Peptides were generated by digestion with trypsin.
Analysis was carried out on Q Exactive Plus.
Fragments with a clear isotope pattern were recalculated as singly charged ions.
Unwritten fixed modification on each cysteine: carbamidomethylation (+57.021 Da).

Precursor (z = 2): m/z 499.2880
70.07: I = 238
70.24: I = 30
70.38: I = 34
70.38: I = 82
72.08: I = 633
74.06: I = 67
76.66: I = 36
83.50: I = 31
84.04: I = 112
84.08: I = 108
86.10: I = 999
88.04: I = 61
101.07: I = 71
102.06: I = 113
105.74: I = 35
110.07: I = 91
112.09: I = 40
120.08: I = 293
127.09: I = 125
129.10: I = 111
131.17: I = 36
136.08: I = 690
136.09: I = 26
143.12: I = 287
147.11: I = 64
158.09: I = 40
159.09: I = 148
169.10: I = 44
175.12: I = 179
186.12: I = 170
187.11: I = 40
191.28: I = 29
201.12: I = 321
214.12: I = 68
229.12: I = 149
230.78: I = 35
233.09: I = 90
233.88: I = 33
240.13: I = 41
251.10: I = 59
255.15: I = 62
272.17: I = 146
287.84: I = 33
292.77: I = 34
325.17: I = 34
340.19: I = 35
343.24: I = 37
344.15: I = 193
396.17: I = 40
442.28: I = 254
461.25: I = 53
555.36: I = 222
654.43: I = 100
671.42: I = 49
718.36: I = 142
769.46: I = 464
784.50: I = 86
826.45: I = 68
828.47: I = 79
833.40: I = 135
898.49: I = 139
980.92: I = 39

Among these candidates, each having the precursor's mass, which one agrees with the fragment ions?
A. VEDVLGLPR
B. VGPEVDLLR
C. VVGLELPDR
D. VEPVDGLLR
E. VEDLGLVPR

Answer: A

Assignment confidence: near certain, 99%
Fragment ions:
imm(L/I)	86.10
imm(V)	72.08
y7	769.46
a2	201.12
y4	442.28
imm(P)	70.07
y5	555.36
b3	344.15
y1	175.12
b2	229.12
y2	272.17
y8	898.49
imm(E)	102.06
imm(E-H2O)	84.04
y6	654.43
y2-NH3	255.15
imm(D)	88.04
y1-NH3	158.09
imm(R-NH3)	112.09